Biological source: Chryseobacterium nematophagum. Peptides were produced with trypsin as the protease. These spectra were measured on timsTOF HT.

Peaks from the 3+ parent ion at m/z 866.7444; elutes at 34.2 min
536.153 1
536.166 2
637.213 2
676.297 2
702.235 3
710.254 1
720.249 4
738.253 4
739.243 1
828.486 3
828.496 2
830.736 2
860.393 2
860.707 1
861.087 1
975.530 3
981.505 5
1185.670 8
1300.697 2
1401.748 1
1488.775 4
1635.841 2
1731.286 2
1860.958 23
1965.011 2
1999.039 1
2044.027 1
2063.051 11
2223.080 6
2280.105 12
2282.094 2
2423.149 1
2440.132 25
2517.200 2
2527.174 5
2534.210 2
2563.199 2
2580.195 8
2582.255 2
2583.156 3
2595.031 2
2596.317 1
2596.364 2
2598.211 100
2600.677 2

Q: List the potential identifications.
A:
1. ASC[Carbamidomethyl]GC[Carbamidomethyl]TTPQFSTDPIM[Oxidation]PGKSAQIK (confidence 0.99)

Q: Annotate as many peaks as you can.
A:
mz,ion
2598.21,precursor
2440.13,y22
1860.96,y17
2280.11,y21
2063.05,y19
1185.67,y11
2223.08,y20
2527.17,y23
981.51,y18^2
1488.78,y14
720.25,b7-H2O
738.25,b7
975.53,y9
676.30,PQFSTD internal
1635.84,y15
1300.70,y12
828.50,y8
637.21,b6
1401.75,y13

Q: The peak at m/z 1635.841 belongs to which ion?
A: Peak m/z 1635.841 -> y15: the last 15 residues (FSTDPIMPGKSAQIK), charge 1+.

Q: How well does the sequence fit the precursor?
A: The deviation from the calculated m/z of 866.7381 is +7.3 ppm.

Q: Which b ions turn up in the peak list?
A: b6 and b7.